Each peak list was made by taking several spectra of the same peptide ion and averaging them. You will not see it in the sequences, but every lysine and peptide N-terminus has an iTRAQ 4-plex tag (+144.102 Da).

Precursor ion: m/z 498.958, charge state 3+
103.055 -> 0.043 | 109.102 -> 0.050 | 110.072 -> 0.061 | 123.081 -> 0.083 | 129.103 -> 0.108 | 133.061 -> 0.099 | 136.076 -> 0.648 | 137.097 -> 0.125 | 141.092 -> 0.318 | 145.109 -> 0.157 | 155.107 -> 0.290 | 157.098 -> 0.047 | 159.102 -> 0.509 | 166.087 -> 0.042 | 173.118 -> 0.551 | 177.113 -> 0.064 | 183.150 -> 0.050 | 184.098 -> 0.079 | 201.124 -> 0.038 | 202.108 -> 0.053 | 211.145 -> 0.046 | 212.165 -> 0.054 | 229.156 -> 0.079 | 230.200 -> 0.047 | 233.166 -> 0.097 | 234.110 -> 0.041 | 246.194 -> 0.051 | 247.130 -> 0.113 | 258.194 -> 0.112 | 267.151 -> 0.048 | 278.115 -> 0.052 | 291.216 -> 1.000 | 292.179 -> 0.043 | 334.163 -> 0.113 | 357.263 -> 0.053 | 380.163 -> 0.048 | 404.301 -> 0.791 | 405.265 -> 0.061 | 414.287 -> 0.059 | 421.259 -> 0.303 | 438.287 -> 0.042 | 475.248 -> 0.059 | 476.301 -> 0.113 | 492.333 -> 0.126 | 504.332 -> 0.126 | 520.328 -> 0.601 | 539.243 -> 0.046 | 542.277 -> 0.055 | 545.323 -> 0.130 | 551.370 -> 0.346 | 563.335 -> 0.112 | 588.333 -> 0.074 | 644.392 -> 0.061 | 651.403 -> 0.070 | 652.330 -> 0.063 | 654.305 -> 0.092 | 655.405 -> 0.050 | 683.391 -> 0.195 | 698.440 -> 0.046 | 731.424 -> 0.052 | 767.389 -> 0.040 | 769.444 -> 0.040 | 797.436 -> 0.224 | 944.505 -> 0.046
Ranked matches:
1) LYVYNFFIK (confidence 99%)
Modifications: only the fixed ones
Calculated monoisotopic mass: 1493.8526 Da
Matched intensity: 51%
Backbone bonds with an ion: 8 of 8
Annotation:
y1: 291.216
y2: 404.301
y3: 551.370
y4: 698.440
b1: 258.194
b2: 421.259
b3: 520.328
b4: 683.391
b5: 797.436
b6: 944.505
a1: 230.200
a3: 492.333
a4: 655.405
a5: 769.444
internal YN: 278.115
immonium Y: 136.076
tag ion: 145.109

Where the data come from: The analysed material came from Plasmodium falciparum. Frag. method: HCD.